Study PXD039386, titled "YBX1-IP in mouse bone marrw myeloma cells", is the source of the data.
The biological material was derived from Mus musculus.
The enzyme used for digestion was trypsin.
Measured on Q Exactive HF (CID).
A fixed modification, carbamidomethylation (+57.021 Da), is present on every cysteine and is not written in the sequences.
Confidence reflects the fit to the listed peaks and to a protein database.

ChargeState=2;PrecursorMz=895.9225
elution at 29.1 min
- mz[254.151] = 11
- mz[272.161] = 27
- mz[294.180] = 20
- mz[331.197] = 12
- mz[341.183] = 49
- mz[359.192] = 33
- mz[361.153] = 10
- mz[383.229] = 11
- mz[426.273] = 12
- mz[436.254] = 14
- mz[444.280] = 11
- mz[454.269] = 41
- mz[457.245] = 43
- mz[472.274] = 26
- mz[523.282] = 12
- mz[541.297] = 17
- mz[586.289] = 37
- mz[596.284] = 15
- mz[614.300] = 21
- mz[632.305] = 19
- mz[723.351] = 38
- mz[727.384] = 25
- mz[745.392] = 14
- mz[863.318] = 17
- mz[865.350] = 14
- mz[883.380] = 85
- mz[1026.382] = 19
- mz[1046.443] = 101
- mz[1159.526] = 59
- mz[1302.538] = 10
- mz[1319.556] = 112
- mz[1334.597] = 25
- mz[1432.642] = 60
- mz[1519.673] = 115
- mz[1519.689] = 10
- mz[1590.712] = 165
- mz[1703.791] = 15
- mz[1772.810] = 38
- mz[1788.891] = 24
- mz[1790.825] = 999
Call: SLASLCLYCHEYFK - secure, 99%
Modified residues: only the fixed ones
Calculated monoisotopic mass: 1789.8168 Da
Mass error: +7.6 ppm
Share of listed intensity explained: 91%
Cleavages seen: 12 of 13
Source protein: Protein S100-A3 (S100a3, P62818)
Organism: Mus musculus
Stretches of unproven order: F13-K14
Peak identities:
mz,ion
254.151,b3-H2O
272.161,b3
294.180,y2
331.197,a4
341.183,b4-H2O
359.192,b4
361.153,internal SLC
444.280,a5
454.269,b5-H2O
457.245,y3
472.274,b5
586.289,y4
614.300,b6-H2O
632.305,b6
723.351,y5
727.384,b7-H2O
745.392,b7
883.380,y6
1046.443,y7
1159.526,y8
1302.538,y9-NH3
1319.556,y9
1334.597,b11
1432.642,y10
1519.673,y11
1590.712,y12
1703.791,y13
1790.825,prec